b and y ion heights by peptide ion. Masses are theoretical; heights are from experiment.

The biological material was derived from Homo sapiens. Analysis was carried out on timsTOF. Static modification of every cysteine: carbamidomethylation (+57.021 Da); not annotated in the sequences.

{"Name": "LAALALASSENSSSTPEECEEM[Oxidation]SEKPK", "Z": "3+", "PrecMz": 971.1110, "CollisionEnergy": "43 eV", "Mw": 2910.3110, "peakList": [[1399.621, 44.8, "y26^2"], [1272.042, 47.1, "y23^2"], [1236.523, 62.5, "y22^2"], [1179.981, 22.1, "y21^2"], [1144.463, 84.6, "y20^2"], [1100.946, 24.3, "y19^2"], [864.413, 65.4, "y7"], [805.340, 68.4, "y13^2"], [754.816, 81.6, "y12^2"], [711.440, 59.6, "b8"], [641.768, 42.7, "y10^2"], [624.408, 47.1, "b7"], [588.335, 31.6, "y5"], [553.371, 21.3, "b6"], [440.287, 100.0, "b5"], [369.250, 16.9, "b4"], [256.166, 57.4, "b3"]]}

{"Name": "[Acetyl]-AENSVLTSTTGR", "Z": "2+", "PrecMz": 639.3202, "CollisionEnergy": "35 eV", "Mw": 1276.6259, "peakList": [[1103.521, 29.8, "b11"], [1035.543, 44.7, "y10"], [921.500, 19.2, "y9"], [834.468, 35.4, "y8"], [735.400, 70.9, "y7"], [656.325, 62.4, "b6"], [622.315, 100.0, "y6"], [521.268, 53.9, "y5"], [444.173, 44.7, "b4"], [434.236, 36.2, "y4"], [357.140, 50.3, "b3"], [333.188, 51.1, "y3"]]}

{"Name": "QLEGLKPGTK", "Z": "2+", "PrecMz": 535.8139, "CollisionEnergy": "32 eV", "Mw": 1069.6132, "peakList": [[942.562, 99.4, "y9"], [924.515, 21.7, "b9"], [829.478, 100.0, "y8"], [823.467, 28.9, "b8"], [700.435, 69.9, "y7"], [643.414, 27.7, "y6"], [530.330, 39.8, "y5"], [428.214, 39.2, "b4"], [402.235, 31.3, "y4"], [371.193, 54.2, "b3"], [248.160, 69.3, "y2"]]}

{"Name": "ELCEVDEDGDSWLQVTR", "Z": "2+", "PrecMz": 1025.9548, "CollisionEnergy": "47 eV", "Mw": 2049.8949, "peakList": [[1648.745, 14.0, "y14"], [1420.634, 31.1, "y12"], [1305.607, 23.8, "y11"], [1176.564, 26.8, "y10"], [1061.537, 25.0, "y9"], [1004.516, 16.5, "y8"], [889.489, 31.1, "y7"], [802.457, 15.2, "y6"], [631.276, 90.2, "b5"], [616.378, 46.9, "y5"], [532.207, 40.8, "b4"], [503.294, 100.0, "y4"], [403.165, 50.0, "b3"], [375.235, 49.4, "y3"]]}

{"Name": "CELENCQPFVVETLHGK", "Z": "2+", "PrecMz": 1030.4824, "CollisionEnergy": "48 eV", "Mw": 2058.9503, "peakList": [[1414.715, 48.4, "y12"], [1126.625, 76.9, "y10"], [1031.392, 33.7, "b8"], [934.339, 46.3, "b7"], [806.281, 67.4, "b6"], [783.436, 100.0, "y7"], [684.367, 83.2, "y6"], [646.250, 31.6, "b5"], [555.325, 63.1, "y5"], [532.207, 73.7, "b4"], [403.165, 65.3, "b3"], [290.081, 34.7, "b2"]]}

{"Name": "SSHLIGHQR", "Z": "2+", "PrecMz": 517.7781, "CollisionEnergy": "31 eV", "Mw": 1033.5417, "peakList": [[860.485, 46.6, "y7"], [732.379, 56.4, "b7"], [723.426, 60.1, "y6"], [610.342, 100.0, "y5"], [595.320, 30.7, "b6"], [497.258, 77.3, "y4"], [440.236, 14.7, "y3"], [425.214, 77.9, "b4"], [312.130, 77.3, "b3"], [303.178, 33.7, "y2"]]}

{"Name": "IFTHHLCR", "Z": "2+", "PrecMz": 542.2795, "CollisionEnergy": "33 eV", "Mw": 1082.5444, "peakList": [[970.468, 9.9, "y7"], [909.440, 5.9, "b7"], [823.399, 42.6, "y6"], [749.409, 3.4, "b6"], [722.352, 39.6, "y5"], [636.325, 12.2, "b5"], [585.293, 100.0, "y4"], [499.266, 10.0, "b4"], [448.234, 40.3, "y3"], [362.207, 15.1, "b3"], [335.150, 12.8, "y2"], [261.160, 9.9, "b2"]]}

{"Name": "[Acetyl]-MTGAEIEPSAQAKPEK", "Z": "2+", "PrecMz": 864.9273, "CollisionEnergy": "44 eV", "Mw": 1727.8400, "peakList": [[1326.690, 10.7, "y12"], [1197.647, 21.4, "y11"], [1084.563, 62.4, "y10"], [955.521, 21.9, "y9"], [858.468, 20.8, "y8"], [774.334, 57.3, "b7"], [771.436, 47.2, "y7"], [700.399, 25.9, "y6"], [645.291, 83.2, "b6"], [532.207, 70.8, "b5"], [501.303, 38.2, "y4"], [403.165, 6.2, "b4"], [373.208, 52.2, "y3"], [332.127, 100.0, "b3"], [275.106, 34.3, "b2"]]}

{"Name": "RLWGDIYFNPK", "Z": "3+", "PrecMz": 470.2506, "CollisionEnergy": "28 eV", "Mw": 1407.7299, "peakList": [[953.473, 9.3, "y8"], [896.451, 4.1, "y7"], [781.424, 13.4, "y6"], [741.404, 16.5, "b6"], [668.340, 14.9, "y5"], [628.320, 100.0, "b5"], [513.293, 19.5, "b4"], [505.277, 24.7, "y4"], [456.272, 9.8, "b3"], [358.208, 29.3, "y3"], [270.192, 23.6, "b2"], [244.166, 32.9, "y2"]]}

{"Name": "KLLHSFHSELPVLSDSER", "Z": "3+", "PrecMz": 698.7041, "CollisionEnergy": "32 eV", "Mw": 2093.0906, "peakList": [[1192.647, 37.8, "b10"], [1144.584, 22.0, "y10"], [1015.542, 37.8, "y9"], [983.505, 44.6, "y17^2"], [926.963, 16.4, "y16^2"], [902.458, 20.3, "y8"], [805.405, 28.8, "y7"], [801.892, 33.9, "y14^2"], [794.946, 38.4, "b14^2"], [706.337, 44.1, "y6"], [694.888, 41.2, "b12^2"], [596.827, 66.7, "b10^2"], [593.253, 35.6, "y5"], [579.361, 67.8, "b5"], [540.285, 100.0, "b9^2"], [508.275, 71.2, "y9^2"], [506.221, 18.6, "y4"], [492.329, 30.5, "b4"], [475.764, 65.0, "b8^2"], [451.733, 45.8, "y8^2"]]}

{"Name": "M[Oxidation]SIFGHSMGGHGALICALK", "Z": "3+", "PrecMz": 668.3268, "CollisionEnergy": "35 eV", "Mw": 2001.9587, "peakList": [[1096.593, 32.9, "y11"], [1021.423, 63.6, "b10"], [928.469, 23.1, "y18^2"], [884.953, 25.2, "y17^2"], [872.392, 55.2, "b17^2"], [845.491, 23.1, "y8"], [828.411, 56.0, "y16^2"], [788.470, 55.2, "y7"], [776.340, 45.5, "b7"], [754.877, 42.0, "y15^2"], [726.366, 57.3, "y14^2"], [717.433, 30.1, "y6"], [700.316, 50.3, "b14^2"], [689.308, 58.7, "b6"], [657.836, 42.7, "y13^2"], [614.320, 18.2, "y12^2"], [604.349, 40.6, "y5"], [579.745, 100.0, "b11^2"], [520.289, 26.6, "y10^2"], [511.215, 36.4, "b10^2"], [491.779, 35.7, "y9^2"], [491.265, 53.1, "y4"], [348.159, 54.5, "b3"], [345.157, 43.4, "b6^2"], [260.197, 47.6, "y2"], [235.075, 40.6, "b2"]]}

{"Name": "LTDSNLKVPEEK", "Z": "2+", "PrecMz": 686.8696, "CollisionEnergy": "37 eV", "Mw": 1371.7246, "peakList": [[1097.584, 43.3, "b10"], [1043.573, 49.5, "y9"], [968.541, 42.3, "b9"], [871.488, 100.0, "b8"], [772.420, 48.5, "b7"], [729.414, 42.3, "y6"], [644.325, 58.7, "b6"], [601.319, 50.5, "y5"], [502.251, 61.9, "y4"]]}

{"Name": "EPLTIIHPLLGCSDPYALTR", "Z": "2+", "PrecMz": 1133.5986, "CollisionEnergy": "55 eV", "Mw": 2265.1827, "peakList": [[1546.793, 69.6, "b14"], [1462.736, 43.5, "y13"], [1139.515, 40.6, "y10"], [804.461, 100.0, "b7"], [720.404, 100.0, "y6"], [667.403, 29.0, "b6"], [554.318, 87.0, "b5"], [460.288, 55.1, "y4"], [340.187, 84.1, "b3"]]}